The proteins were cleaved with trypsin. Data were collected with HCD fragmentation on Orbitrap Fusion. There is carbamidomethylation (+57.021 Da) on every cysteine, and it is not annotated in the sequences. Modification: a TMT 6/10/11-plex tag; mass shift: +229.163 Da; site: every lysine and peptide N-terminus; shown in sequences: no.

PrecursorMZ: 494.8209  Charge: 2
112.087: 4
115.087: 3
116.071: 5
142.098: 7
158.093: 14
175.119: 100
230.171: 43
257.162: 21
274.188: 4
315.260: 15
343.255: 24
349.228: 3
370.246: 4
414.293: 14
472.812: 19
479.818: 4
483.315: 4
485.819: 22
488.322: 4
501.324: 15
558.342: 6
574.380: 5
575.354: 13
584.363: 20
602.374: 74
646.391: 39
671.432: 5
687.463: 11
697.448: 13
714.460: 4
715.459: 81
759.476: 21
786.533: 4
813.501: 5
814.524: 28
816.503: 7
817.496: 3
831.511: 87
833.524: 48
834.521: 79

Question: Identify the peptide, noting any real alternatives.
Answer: LASTLVR - 98%

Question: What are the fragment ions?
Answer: y1 (175.119); b5 (715.459); b4 (602.374); tag ion (230.171); y6 (646.391); b6 (814.524); b1 (343.255); p-18^2+ (485.819); y2-17 (257.162); b4-18 (584.363); a1 (315.260); b3 (501.324); y1-17 (158.093); b2 (414.293); b5-18 (697.448); y5 (575.354); a5 (687.463); a4 (574.380); imm(R-17) (112.087); b3-18 (483.315); y2 (274.188); a6 (786.533); y3-17 (370.246); y4 (488.322)

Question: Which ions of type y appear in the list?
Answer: y1, y2, y4, y5 and y6.